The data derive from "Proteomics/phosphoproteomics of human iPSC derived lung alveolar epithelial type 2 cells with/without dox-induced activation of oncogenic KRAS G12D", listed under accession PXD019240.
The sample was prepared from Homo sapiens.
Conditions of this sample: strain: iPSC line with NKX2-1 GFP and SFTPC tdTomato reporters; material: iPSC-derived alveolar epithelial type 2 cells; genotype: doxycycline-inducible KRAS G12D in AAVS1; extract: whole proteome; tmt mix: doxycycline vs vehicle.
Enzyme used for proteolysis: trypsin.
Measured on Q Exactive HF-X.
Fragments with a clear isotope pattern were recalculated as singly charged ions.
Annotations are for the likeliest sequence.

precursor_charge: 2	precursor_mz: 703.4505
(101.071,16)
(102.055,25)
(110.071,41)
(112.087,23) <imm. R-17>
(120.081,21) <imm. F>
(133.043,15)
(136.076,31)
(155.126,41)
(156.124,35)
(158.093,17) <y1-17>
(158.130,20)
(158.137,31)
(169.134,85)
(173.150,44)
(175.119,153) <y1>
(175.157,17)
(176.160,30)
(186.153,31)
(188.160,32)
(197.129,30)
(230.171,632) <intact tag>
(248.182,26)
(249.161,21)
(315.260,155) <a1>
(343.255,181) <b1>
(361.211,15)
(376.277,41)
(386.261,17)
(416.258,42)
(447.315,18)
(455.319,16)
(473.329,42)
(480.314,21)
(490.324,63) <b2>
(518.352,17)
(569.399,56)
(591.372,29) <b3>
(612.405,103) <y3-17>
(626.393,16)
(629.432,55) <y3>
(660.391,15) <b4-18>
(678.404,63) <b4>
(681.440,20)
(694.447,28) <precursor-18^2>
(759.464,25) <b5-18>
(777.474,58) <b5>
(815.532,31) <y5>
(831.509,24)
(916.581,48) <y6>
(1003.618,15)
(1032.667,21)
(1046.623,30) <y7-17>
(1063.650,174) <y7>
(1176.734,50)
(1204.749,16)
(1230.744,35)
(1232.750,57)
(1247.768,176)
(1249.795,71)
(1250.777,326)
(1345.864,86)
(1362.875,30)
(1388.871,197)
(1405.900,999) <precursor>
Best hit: [TMT6plex]-IFTSVPK[TMT6plex]R [99%]
Modified residues: a TMT 6/10/11-plex tag on the N-terminus and a TMT 6/10/11-plex tag on K7
Precursor mass error: +0.4 ppm
Share of listed intensity explained: 59%
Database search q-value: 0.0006
Protein match: BolA-like protein 3 (BOLA3, Q53S33)
Precursor neutral mass: 1404.886 Da
Stretches of unproven order: P6-K7